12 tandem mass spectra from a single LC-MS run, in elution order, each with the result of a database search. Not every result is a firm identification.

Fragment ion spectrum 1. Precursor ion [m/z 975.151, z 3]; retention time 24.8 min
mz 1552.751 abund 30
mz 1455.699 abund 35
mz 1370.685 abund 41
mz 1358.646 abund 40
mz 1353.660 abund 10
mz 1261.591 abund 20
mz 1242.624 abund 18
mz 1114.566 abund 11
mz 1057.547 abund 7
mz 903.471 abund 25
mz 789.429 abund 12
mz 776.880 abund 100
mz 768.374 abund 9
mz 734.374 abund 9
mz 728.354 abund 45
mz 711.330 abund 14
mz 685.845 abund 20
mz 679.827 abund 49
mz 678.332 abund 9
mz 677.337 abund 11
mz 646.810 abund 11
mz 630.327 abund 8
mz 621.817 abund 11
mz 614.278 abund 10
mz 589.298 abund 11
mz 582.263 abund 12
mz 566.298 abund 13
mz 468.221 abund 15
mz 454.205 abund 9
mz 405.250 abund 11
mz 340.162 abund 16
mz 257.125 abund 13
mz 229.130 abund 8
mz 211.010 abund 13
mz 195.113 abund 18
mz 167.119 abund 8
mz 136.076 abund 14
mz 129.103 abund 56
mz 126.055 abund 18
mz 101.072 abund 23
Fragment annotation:
| m/z | ion |
|---|---|
| 678.332 | y6 |
| 1261.591 | y12 |
| 1358.646 | y13 |
| 679.827 | y13++ |
| 1455.699 | y14 |
| 728.354 | y14++ |
| 1552.751 | y15 |
| 776.880 | y15++ |
| 405.250 | b3 |
| 789.429 | b6 |
| 903.471 | b8 |
| 1057.547 | b10 |
| 1114.566 | b11 |
| 1242.624 | b12 |
| 621.817 | b12++ |
| 1370.685 | b13 |
| 685.845 | b13++ |
| 734.374 | b14++ |
| 768.374 | y15-NH3++ |
| 1353.660 | b13-NH3 |
| 677.337 | b13-NH3++ |
| 167.119 | int PP-CO |
| 195.113 | int PP |
| 229.130 | int QQ-CO |
| 257.125 | int QQ |
| 340.162 | int QGGP |
| 468.221 | int PGGQQ |
| 566.298 | int PPGGEK |
| 101.072 | imm(Q) |
| 136.076 | imm(Y) |
Plausible peptides: {"KLYQQQGGPGGQQPPPPGGEKDSSKDEL at M+1": 0.90}
Explained intensity: 80%
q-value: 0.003

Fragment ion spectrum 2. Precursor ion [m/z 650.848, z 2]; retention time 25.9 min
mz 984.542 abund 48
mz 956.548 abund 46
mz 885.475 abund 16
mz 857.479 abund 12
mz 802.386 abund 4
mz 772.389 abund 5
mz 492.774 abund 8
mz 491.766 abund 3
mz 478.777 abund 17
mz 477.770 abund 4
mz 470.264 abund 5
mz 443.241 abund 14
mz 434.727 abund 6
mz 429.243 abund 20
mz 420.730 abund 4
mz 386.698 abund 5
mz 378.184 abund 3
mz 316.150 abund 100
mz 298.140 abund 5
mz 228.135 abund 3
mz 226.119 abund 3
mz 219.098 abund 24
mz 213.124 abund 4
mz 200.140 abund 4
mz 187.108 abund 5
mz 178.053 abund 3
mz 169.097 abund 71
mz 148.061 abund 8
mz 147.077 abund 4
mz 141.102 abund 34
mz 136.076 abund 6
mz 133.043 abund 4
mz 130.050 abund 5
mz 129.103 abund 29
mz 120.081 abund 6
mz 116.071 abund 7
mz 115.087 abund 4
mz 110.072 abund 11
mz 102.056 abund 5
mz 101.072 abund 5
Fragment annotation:
| m/z | ion |
|---|---|
| 148.061 | y1 |
| 219.098 | y2 |
| 316.150 | y3 |
| 772.389 | b6 |
| 386.698 | b6++ |
| 885.475 | b7 |
| 443.241 | b7++ |
| 984.542 | b8 |
| 492.774 | b8++ |
| 130.050 | y1-H2O |
| 298.140 | y3-H2O |
| 226.119 | b2-NH3 |
| 378.184 | b6-NH3++ |
| 434.727 | b7-NH3++ |
| 857.479 | a7 |
| 956.548 | a8 |
| 141.102 | int PA-CO |
| 169.097 | int PA |
| 200.140 | int NL-CO |
| 228.135 | int NL |
| 102.056 | imm(E) |
| 133.043 | imm(C(cam)) |
Plausible peptides: {"KNRVC[Carbamidomethyl]NLVPAE at M+1": 0.99}
Explained intensity: 75%
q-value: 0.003

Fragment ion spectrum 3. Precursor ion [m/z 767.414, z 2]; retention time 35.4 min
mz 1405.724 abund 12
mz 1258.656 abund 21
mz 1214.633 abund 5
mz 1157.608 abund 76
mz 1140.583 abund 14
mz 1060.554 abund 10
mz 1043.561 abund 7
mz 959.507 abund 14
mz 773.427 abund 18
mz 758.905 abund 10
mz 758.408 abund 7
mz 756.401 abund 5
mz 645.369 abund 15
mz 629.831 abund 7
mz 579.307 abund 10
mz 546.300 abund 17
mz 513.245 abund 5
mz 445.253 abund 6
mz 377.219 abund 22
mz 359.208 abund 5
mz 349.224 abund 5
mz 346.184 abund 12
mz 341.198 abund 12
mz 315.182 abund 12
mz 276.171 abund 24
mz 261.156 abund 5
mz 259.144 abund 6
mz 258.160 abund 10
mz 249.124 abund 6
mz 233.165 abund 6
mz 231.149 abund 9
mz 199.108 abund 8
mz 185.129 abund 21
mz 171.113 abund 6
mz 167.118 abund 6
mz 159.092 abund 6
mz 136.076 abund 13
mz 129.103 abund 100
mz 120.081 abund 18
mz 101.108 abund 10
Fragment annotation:
| m/z | ion |
|---|---|
| 346.184 | y3 |
| 445.253 | y4 |
| 546.300 | y5 |
| 645.369 | y6 |
| 773.427 | y7 |
| 959.507 | y8 |
| 1060.554 | y9 |
| 1157.608 | y10 |
| 579.307 | y10++ |
| 1258.656 | y11 |
| 629.831 | y11++ |
| 1405.724 | y12 |
| 276.171 | b2 |
| 377.219 | b3 |
| 756.401 | y7-NH3 |
| 1140.583 | y10-NH3 |
| 258.160 | b2-H2O |
| 259.144 | b2-NH3 |
| 359.208 | b3-H2O |
| 101.108 | a1 |
| 349.224 | a3 |
| 758.408 | prec-H2O++ |
| 758.905 | prec-NH3++ |
| 171.113 | int TP-CO |
| 199.108 | int TP |
| 249.124 | int FT |
| 513.245 | int PTWQ |
| 120.081 | imm(F) |
| 159.092 | imm(W) |
Plausible peptides: {"KFTPTWQVTVGRN": 0.99}
Explained intensity: 66%
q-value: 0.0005
Cleavage: one end was not made by the enzyme

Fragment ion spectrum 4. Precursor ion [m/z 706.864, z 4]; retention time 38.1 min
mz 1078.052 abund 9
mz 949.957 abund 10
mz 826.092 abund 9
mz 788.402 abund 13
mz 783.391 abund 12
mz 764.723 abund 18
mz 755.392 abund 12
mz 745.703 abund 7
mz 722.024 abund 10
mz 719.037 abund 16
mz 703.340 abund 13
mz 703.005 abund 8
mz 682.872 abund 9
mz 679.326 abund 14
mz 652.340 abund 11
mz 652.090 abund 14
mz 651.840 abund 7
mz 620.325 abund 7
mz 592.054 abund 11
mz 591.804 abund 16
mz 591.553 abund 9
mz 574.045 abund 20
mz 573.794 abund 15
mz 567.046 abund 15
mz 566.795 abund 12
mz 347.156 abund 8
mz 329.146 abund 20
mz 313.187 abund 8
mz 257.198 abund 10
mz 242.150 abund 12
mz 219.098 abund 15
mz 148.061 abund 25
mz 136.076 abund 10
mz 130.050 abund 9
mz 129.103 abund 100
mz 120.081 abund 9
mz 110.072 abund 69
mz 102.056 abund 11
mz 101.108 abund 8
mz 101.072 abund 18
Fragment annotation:
| m/z | ion |
|---|---|
| 148.061 | y1 |
| 219.098 | y2 |
| 347.156 | y3 |
| 257.198 | b2 |
| 129.103 | b2++ |
| 1078.052 | b19++ |
| 719.037 | b19+++ |
| 764.723 | b20+++ |
| 788.402 | b21+++ |
| 826.092 | b22+++ |
| 130.050 | y1-H2O |
| 329.146 | y3-H2O |
| 101.108 | a1 |
| 242.150 | int LQ |
| 313.187 | int ALQ |
| 101.072 | imm(Q) |
| 102.056 | imm(E) |
| 110.072 | imm(H) |
Plausible peptides: {"KKAALDAQRMADELRAEQEHALQAE at M+2": 0.90}
Explained intensity: 60%
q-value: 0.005

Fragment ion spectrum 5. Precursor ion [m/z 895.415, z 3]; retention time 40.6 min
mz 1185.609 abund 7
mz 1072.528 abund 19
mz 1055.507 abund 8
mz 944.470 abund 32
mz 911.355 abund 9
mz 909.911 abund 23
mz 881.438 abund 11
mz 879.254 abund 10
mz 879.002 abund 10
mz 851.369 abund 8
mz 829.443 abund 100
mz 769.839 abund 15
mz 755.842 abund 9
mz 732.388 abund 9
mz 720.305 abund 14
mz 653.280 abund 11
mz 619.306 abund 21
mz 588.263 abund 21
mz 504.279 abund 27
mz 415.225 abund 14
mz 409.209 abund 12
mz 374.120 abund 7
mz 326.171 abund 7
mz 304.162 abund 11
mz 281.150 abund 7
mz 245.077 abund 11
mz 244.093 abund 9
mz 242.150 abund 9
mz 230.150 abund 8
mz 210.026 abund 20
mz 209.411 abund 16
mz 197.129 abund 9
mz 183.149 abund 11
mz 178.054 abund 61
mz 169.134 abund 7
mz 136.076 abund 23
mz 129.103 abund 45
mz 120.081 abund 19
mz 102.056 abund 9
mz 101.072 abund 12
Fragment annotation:
| m/z | ion |
|---|---|
| 304.162 | y2 |
| 504.279 | y4 |
| 619.306 | y5 |
| 732.388 | y6 |
| 829.443 | y7 |
| 415.225 | y7++ |
| 944.470 | y8 |
| 1072.528 | y9 |
| 1185.609 | y10 |
| 230.150 | b2 |
| 588.263 | b5 |
| 881.438 | b8 |
| 1055.507 | y9-NH3 |
| 169.134 | int PV-CO |
| 197.129 | int PV |
| 242.150 | int LQ |
| 244.093 | int NE |
| 245.077 | int DE |
| 326.171 | int DPI |
| 374.120 | int EDE |
| 409.209 | int PPVD |
| 653.280 | int PPVDED |
| 101.072 | imm(Q) |
| 102.056 | imm(E) |
Plausible peptides: {"TKDNEPPVDEDEELQDPIDSIRE at M+1": 0.99}
Explained intensity: 57%
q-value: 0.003

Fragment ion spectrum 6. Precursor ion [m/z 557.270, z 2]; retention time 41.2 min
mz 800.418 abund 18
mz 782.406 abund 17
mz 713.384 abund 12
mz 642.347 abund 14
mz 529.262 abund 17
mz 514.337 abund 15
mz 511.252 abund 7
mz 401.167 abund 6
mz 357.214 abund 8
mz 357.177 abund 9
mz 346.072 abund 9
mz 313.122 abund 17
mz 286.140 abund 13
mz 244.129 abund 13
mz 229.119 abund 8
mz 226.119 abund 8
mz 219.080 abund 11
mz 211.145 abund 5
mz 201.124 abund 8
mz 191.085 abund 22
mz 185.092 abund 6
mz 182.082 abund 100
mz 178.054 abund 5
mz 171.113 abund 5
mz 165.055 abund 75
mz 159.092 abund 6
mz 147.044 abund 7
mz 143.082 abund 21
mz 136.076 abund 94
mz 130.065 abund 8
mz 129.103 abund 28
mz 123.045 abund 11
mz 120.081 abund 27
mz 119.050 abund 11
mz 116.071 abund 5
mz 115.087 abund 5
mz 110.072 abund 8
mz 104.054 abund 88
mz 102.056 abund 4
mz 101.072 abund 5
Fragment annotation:
| m/z | ion |
|---|---|
| 182.082 | y1 |
| 313.122 | y2 |
| 244.129 | b2 |
| 357.214 | b3 |
| 529.262 | b5 |
| 642.347 | b6 |
| 713.384 | b7 |
| 800.418 | b8 |
| 226.119 | b2-H2O |
| 511.252 | b5-H2O |
| 782.406 | b8-H2O |
| 171.113 | int IG |
| 191.085 | int SM-CO |
| 201.124 | int DI-CO |
| 219.080 | int SM |
| 229.119 | int DI |
| 286.140 | int DIG |
| 357.177 | int GDLA |
| 401.167 | int DIGD |
| 104.054 | imm(M) |
| 136.076 | imm(Y) |
Plausible peptides: {"KDIGDLASMY at M+1": 0.99}
Explained intensity: 66%
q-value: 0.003

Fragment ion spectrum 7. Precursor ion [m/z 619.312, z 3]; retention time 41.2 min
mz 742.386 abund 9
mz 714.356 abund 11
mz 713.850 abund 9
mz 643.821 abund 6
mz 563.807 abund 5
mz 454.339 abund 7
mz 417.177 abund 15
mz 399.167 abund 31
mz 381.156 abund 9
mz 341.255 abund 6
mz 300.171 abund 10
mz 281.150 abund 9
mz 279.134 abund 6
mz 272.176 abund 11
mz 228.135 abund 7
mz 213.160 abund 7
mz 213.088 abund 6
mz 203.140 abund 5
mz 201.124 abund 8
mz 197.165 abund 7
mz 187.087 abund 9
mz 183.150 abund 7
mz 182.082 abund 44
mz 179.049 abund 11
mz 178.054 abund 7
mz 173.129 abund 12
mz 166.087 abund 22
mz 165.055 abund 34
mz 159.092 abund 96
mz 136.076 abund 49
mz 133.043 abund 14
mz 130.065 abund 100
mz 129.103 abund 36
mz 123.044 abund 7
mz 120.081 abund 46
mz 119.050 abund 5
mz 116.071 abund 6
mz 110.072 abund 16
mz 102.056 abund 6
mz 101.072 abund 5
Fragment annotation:
| m/z | ion |
|---|---|
| 182.082 | y1 |
| 281.150 | y2 |
| 742.386 | b6 |
| 102.056 | imm(E) |
| 133.043 | imm(C(cam)) |
| 136.076 | imm(Y) |
| 159.092 | imm(W) |
Plausible peptides: {"KVRENDVLGNC[Carbamidomethyl]WTVY at M+3": 0.60}

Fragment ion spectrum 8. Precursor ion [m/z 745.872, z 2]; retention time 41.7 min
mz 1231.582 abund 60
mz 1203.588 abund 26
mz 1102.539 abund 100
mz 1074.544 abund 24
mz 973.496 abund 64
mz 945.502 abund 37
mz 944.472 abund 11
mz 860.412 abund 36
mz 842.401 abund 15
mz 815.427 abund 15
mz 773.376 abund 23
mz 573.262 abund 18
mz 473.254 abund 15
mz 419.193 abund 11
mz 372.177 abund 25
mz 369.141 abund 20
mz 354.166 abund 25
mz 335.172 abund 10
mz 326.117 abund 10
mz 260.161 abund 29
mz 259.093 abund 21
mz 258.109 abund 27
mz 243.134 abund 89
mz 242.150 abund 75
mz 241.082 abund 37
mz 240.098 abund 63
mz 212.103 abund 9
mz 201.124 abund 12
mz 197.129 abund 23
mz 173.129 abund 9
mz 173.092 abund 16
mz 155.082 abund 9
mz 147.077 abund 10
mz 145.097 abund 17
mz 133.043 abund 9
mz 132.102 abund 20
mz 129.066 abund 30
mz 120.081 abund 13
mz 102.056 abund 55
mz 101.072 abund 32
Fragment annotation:
| m/z | ion |
|---|---|
| 132.102 | y1 |
| 260.161 | y2 |
| 173.092 | b2 |
| 573.262 | b5 |
| 773.376 | b7 |
| 860.412 | b8 |
| 973.496 | b9 |
| 1102.539 | b10 |
| 1231.582 | b11 |
| 242.150 | y2-H2O |
| 243.134 | y2-NH3 |
| 372.177 | y3-NH3 |
| 155.082 | b2-H2O |
| 842.401 | b8-H2O |
| 145.097 | a2 |
| 945.502 | a9 |
| 1074.544 | a10 |
| 1203.588 | a11 |
| 173.129 | int LS-CO |
| 201.124 | int LS |
| 240.098 | int EQ-H2O |
| 241.082 | int EE-H2O |
| 258.109 | int EQ |
| 259.093 | int EE |
| 101.072 | imm(Q) |
| 102.056 | imm(E) |
Plausible peptides: {"ATDERLSSLEEQL": 0.99}
Explained intensity: 82%
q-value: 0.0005
Cleavage: one end was not made by the enzyme

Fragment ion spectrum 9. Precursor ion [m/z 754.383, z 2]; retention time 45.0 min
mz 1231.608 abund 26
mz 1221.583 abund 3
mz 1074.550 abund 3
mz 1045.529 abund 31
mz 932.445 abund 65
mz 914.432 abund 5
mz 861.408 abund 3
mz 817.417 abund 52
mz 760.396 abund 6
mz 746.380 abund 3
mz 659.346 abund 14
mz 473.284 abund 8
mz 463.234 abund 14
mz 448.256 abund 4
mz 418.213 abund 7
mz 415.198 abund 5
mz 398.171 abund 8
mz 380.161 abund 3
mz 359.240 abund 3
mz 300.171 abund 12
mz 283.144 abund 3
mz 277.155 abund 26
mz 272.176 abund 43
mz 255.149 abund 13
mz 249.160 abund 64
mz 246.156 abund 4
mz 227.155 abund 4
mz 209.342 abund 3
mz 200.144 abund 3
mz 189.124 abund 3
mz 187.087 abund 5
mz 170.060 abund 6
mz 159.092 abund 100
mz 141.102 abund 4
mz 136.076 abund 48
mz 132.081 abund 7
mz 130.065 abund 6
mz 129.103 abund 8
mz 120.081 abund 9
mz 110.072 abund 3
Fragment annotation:
| m/z | ion |
|---|---|
| 246.156 | y2 |
| 359.240 | y3 |
| 473.284 | y4 |
| 659.346 | y6 |
| 760.396 | y7 |
| 817.417 | y8 |
| 932.445 | y9 |
| 1045.529 | y10 |
| 1231.608 | y11 |
| 277.155 | b2 |
| 463.234 | b3 |
| 914.432 | y9-H2O |
| 249.160 | a2 |
| 272.176 | int IW-CO |
| 300.171 | int IW |
| 415.198 | int WID |
| 136.076 | imm(Y) |
| 159.092 | imm(W) |
Plausible peptides: {"YIWIDGTGENLRA": 0.99}
Explained intensity: 83%
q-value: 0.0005
Cleavage: one end was not made by the enzyme

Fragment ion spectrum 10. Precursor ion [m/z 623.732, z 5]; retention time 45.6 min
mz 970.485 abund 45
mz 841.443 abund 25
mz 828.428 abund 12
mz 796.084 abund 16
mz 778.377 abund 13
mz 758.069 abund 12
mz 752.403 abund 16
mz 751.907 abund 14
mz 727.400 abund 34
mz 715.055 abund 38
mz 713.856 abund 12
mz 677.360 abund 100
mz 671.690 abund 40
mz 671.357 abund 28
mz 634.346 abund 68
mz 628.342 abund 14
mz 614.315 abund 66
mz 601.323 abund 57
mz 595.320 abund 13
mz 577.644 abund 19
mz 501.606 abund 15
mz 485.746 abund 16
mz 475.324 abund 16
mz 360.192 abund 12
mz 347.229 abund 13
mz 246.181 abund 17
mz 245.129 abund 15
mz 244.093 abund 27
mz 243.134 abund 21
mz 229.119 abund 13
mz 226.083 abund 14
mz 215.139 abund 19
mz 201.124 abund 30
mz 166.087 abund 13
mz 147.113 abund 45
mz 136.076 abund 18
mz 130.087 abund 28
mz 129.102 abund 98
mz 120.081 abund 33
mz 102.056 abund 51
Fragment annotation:
| m/z | ion |
|---|---|
| 147.113 | y1 |
| 246.181 | y2 |
| 347.229 | y3 |
| 475.324 | y4 |
| 751.907 | y14++ |
| 501.606 | y14+++ |
| 577.644 | y16+++ |
| 601.323 | y17+++ |
| 634.346 | y18+++ |
| 677.360 | y19+++ |
| 715.055 | y20+++ |
| 758.069 | y21+++ |
| 796.084 | y22+++ |
| 614.315 | b5 |
| 727.400 | b6 |
| 841.443 | b7 |
| 970.485 | b8 |
| 485.746 | b8++ |
| 129.102 | y1-H2O |
| 130.087 | y1-NH3 |
| 201.124 | int TV |
| 215.139 | int LE-CO |
| 229.119 | int DI |
| 243.134 | int LE |
| 244.093 | int QD |
| 102.056 | imm(E) |
| 752.403 | y14++ iso1 |
Plausible peptides: {"KLEQDINELEVALDSANRARADADKTVK at M+2": 0.85}
Explained intensity: 80%
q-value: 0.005

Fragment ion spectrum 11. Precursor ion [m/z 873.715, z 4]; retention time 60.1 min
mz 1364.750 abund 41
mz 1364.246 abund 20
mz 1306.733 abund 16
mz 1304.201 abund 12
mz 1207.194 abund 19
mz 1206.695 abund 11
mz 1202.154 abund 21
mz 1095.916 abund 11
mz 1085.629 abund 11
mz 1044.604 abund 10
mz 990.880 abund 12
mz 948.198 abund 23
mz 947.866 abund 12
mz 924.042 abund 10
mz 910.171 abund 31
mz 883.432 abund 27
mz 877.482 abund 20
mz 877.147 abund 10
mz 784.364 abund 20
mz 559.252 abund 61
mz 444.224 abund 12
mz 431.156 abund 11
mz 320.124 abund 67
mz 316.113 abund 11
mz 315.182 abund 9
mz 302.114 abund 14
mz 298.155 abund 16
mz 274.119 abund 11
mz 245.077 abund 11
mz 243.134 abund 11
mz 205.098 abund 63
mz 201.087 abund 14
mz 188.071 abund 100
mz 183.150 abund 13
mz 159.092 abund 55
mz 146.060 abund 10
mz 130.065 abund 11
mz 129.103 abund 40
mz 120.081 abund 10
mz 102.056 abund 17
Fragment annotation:
| m/z | ion |
|---|---|
| 205.098 | y1 |
| 320.124 | y2 |
| 1304.201 | y24++ |
| 315.182 | b2 |
| 444.224 | b3 |
| 559.252 | b4 |
| 784.364 | b7 |
| 883.432 | b8 |
| 877.147 | b25+++ |
| 1364.750 | b26++ |
| 910.171 | b26+++ |
| 947.866 | b27+++ |
| 990.880 | b28+++ |
| 1095.916 | b31+++ |
| 302.114 | y2-H2O |
| 431.156 | y3-H2O |
| 298.155 | b2-NH3 |
| 201.087 | int EA |
| 243.134 | int IE |
| 245.077 | int ED |
| 316.113 | int AED |
| 102.056 | imm(E) |
| 120.081 | imm(F) |
| 159.092 | imm(W) |
| 877.482 | b25+++ iso1 |
| 948.198 | b27+++ iso1 |
Plausible peptides: {"KWEDPAGVPISGIIFGGRRPEGVPLVIEAEDW at M+2": 0.90}
Explained intensity: 67%
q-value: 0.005

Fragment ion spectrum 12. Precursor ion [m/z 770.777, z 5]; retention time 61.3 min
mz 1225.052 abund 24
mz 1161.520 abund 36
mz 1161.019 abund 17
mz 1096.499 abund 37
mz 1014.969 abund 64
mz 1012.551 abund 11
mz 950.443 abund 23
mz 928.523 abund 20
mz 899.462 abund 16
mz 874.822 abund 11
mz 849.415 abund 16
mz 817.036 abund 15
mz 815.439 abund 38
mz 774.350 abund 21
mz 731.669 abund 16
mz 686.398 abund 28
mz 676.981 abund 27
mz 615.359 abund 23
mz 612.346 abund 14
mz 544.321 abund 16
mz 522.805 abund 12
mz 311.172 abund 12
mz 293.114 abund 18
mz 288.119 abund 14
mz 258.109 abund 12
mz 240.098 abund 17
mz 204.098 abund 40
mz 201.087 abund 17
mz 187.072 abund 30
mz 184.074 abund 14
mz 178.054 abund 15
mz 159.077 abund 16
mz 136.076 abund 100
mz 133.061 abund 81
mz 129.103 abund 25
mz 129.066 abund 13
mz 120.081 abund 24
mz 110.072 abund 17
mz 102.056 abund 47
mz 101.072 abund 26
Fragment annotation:
| m/z | ion |
|---|---|
| 133.061 | y1 |
| 204.098 | y2 |
| 544.321 | y5 |
| 615.359 | y6 |
| 686.398 | y7 |
| 815.439 | y8 |
| 928.523 | y9 |
| 849.415 | b14++ |
| 950.443 | b16++ |
| 1014.969 | b17++ |
| 676.981 | b17+++ |
| 1096.499 | b18++ |
| 1161.019 | b19++ |
| 774.350 | b19+++ |
| 1225.052 | b20++ |
| 817.036 | b20+++ |
| 187.072 | y2-NH3 |
| 258.109 | y3-NH3 |
| 159.077 | int SA |
| 201.087 | int AE |
| 288.119 | int SAE |
| 293.114 | int EY |
| 101.072 | imm(Q) |
| 102.056 | imm(E) |
| 110.072 | imm(H) |
| 120.081 | imm(F) |
| 136.076 | imm(Y) |
| 1161.520 | b19++ iso1 |
Plausible peptides: {"KARVDDFPQC[Carbamidomethyl]VHMISDEYEQLSAEALEAARIAAN at M+2": 0.90}
Explained intensity: 83%
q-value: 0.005

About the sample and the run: The sample material stems from Macrostomum lignano. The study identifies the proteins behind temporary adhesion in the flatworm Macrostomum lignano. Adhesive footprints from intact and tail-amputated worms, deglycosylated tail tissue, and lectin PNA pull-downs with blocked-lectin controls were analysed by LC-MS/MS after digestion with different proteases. Footprint, tail tissue or PNA pull-down proteins reduced (DTT), alkylated (iodoacetamide), digested with trypsin, chymotrypsin, V8, LysC or LysN, ZipTip C18 cleanup; nano-HPLC C18 column coupled to Q Exactive. Experimental condition: strain: DV1; material: tail tissue; extract: deglycosylated. Protein cleavage by Lys-N. Instrument: Q Exactive (fragmentation by HCD).